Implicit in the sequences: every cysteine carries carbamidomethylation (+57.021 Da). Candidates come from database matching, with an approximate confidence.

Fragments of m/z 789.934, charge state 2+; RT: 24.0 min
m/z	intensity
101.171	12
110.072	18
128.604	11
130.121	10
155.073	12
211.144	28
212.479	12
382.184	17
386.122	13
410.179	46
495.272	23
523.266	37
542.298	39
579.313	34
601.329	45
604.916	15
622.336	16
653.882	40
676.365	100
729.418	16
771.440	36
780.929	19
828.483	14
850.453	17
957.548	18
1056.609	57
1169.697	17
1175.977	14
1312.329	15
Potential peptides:
* SGQHIVEVKPQGATK	0.99
PTMs: none; Calculated mass: 1577.8526 Da; Share of listed intensity explained: 54%; Bonds covered: 7 of 14; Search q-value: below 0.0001; Organism: Marchantia polymorpha; Residues the ladder does not order: S1-Q3, P10-K15
Peaks accounted for: y6 (601.329), y7 (729.418), y8 (828.483), y9 (957.548), y10 (1056.609), y11 (1169.697), y12++ (653.882), b4 (410.179), b5 (523.266), b6 (622.336), b8 (850.453), a4 (382.184), a5 (495.272), prec-H2O++ (780.929), Imm-H (110.072)

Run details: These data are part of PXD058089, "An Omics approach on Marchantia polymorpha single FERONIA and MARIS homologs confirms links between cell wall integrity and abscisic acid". This sample is of Marchantia polymorpha origin. Conditions of this sample: run type: fraction series; material: thallus with rhizoids; pooled conditions: Tak-1, Tak-2, Mpfer-1, Mpmri-1; extract: strong cation exchange fractionation; fraction: SCX fraction 8. Proteins were proteolysed with trypsin. The instrument in this experiment was Q Exactive Plus; ions were fragmented by HCD.